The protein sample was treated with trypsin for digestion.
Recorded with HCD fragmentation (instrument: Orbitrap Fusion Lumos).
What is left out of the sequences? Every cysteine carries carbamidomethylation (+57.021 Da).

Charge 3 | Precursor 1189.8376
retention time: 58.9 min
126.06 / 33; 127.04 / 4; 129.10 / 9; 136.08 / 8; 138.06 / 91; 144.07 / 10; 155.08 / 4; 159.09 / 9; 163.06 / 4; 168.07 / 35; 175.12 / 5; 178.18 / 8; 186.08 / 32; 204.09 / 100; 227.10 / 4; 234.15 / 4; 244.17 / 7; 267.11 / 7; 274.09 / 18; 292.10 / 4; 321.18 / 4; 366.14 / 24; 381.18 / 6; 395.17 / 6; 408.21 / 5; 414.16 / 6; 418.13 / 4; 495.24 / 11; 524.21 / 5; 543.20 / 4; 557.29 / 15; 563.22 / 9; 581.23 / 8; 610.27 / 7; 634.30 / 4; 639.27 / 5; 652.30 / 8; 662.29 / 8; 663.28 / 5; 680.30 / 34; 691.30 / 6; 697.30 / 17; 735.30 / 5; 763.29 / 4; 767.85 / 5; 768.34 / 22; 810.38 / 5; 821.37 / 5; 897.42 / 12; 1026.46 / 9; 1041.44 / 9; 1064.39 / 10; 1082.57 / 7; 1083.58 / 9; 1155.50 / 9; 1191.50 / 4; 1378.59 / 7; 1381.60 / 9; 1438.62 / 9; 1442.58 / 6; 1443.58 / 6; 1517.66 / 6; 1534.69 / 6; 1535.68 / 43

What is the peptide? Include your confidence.
EHQEGVPNSDEGYWDSTTPGPEEESISN(+0.98)SSSSK
Match confidence: 0.99

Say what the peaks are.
[(129.10, "y1-H2O"), (136.08, "Imm-Y"), (159.09, "Imm-W"), (234.15, "y2"), (267.11, "b2"), (321.18, "y3"), (381.18, "internal PGPE"), (395.17, "b3"), (408.21, "y4"), (414.16, "internal PNSD"), (495.24, "y5"), (524.21, "b4"), (543.20, "internal PNSDE"), (563.22, "b5-H2O"), (581.23, "b5"), (610.27, "y6"), (639.27, "internal PGPEEE"), (652.30, "a6"), (662.29, "b6-H2O"), (680.30, "b6"), (691.30, "y13^2"), (697.30, "y7"), (768.34, "y15^2"), (810.38, "y8"), (897.42, "y9"), (1026.46, "y10"), (1155.50, "y11"), (1381.60, "y13"), (1438.62, "y14"), (1442.58, "b13"), (1443.58, "b13 13C"), (1517.66, "y15-H2O"), (1535.68, "y15")]

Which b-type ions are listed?
b2, b3, b4, b5, b6 and b13.

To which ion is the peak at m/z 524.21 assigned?
Peak m/z 524.21 -> b4: the first 4 residues (EHQE), charge 1+.

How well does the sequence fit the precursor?
The expected m/z is 1189.8312, making the error +5.4 ppm.